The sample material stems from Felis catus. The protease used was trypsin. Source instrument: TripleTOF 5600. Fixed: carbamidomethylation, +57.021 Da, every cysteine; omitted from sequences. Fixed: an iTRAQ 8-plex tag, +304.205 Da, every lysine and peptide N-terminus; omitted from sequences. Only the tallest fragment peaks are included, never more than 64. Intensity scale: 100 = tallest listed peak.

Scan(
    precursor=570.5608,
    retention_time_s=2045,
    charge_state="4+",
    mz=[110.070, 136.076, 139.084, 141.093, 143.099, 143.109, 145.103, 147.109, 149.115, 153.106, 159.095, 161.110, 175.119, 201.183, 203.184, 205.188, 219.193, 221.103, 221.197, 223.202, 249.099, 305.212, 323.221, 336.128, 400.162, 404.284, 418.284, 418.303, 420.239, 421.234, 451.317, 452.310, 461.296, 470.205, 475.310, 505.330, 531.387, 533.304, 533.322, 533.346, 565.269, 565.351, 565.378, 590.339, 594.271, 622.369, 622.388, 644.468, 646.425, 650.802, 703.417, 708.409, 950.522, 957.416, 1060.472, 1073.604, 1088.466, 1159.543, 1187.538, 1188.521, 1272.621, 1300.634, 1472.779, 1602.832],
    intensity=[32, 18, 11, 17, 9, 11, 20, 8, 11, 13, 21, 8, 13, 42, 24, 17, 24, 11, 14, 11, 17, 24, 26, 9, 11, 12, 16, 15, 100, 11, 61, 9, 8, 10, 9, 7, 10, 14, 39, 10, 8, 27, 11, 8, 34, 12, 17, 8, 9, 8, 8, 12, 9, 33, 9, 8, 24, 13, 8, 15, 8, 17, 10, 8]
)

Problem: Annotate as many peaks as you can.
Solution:
- H immonium, 110.070
- cleaved tag, 305.212
- int HFD, 400.162
- b1, 420.239
- y1, 451.317
- a2, 505.330
- b2, 533.322
- y2, 565.351
- b4, 703.417
- b8, 1073.604
- b11, 1472.779

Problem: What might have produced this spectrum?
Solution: DILGEAGLHFDELNK
Confidence in the match: 0.99